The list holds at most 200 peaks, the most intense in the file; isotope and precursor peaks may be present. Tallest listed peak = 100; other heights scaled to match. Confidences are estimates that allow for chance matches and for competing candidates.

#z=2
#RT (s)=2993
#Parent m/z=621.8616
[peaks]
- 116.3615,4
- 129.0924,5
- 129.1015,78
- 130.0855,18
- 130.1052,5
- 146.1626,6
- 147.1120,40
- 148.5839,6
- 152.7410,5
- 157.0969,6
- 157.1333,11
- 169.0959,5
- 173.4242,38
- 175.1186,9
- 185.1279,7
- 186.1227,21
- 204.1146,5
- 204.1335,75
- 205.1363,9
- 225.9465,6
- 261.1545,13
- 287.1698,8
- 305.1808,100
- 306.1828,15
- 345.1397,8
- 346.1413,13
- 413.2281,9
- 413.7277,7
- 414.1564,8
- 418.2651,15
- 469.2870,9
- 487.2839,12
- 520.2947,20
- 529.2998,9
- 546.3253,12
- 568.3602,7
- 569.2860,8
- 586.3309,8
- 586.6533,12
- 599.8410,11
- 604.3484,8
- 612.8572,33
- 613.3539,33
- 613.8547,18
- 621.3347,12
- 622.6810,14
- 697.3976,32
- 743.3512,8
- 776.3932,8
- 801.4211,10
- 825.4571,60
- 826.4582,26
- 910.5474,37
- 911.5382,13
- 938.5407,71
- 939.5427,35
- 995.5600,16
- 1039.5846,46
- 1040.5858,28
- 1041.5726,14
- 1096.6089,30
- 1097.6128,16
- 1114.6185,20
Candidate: ALQRVEQITGK
Confidence: 0.99
Modified residues: none
Chemical formula: C53H95N17O17
Monoisotopic mass: 1241.7092 Da
Share of listed intensity explained: 76%
Stretches of unproven order: A1-L2, Q3-R4
Annotated peaks: 129.1015: y(1)-H2O | 130.0855: y(1)-NH3 | 130.1052: y(1)-H2O iso1 | 147.1120: y(1) | 157.1333: a(2) | 185.1279: b(2) | 186.1227: y(2)-H2O | 204.1335: y(2) | 205.1363: y(2) iso1 | 287.1698: y(3)-H2O | 305.1808: y(3) | 306.1828: y(3) iso1 | 413.2281: b(7)^2 | 413.7277: b(7)^2 iso1 | 418.2651: y(4) | 469.2870: b(4) | 520.2947: b(9)^2 | 529.2998: y(5)-NH3 | 546.3253: y(5) | 568.3602: b(5) | 612.8572: p-H2O^2 | 613.3539: p-H2O^2 iso1 | 613.8547: p-H2O^2 iso2 | 697.3976: b(6) | 825.4571: b(7) | 826.4582: b(7) iso1 | 910.5474: a(8) | 938.5407: b(8) | 939.5427: b(8) iso1 | 1039.5846: b(9) | 1040.5858: b(9) iso1 | 1041.5726: y(9)-NH3 | 1096.6089: b(10) | 1097.6128: b(10) iso1

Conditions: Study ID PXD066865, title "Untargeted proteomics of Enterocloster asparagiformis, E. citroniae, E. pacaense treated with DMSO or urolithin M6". Study of urolithin metabolism by gut Enterocloster species. Cultures of E. asparagiformis, E. citroniae and E. pacaense were treated with urolithin M6 or DMSO vehicle, and untargeted proteomics was used to find proteins induced by the urolithin, leading to a 10-hydroxy urolithin dehydroxylase operon (uxd). Cleavage enzyme: trypsin. Instrument for these spectra: Orbitrap Fusion.